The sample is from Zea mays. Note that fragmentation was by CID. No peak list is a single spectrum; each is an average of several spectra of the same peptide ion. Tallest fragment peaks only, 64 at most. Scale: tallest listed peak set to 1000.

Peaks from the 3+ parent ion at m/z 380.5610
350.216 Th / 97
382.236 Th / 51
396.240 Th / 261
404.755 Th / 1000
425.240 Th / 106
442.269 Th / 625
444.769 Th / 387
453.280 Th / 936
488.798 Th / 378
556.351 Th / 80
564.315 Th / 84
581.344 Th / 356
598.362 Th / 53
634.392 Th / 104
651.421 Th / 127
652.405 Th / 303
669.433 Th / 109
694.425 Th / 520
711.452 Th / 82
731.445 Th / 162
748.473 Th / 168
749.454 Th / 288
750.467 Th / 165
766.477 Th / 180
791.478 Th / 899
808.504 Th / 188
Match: YAPPIRPIGR
How sure: 99%
Also possible: none
Chemical formula: C53H86N16O12 | Matched intensity: 76% | Cleavages seen: 6 of 9 | Order not fixed by the main ion series: P7-R10
Peak labels: 442.269: y4 | 598.362: y5 | 711.452: y6 | 808.504: y7 | 404.755: y7^2+ | 453.280: y8^2+ | 488.798: y9^2+ | 425.240: y4-NH3 | 581.344: y5-NH3 | 694.425: y6-NH3 | 791.478: y7-NH3 | 396.240: y7-NH3^2+ | 444.769: y8-NH3^2+ | 634.392: PIRPIG internal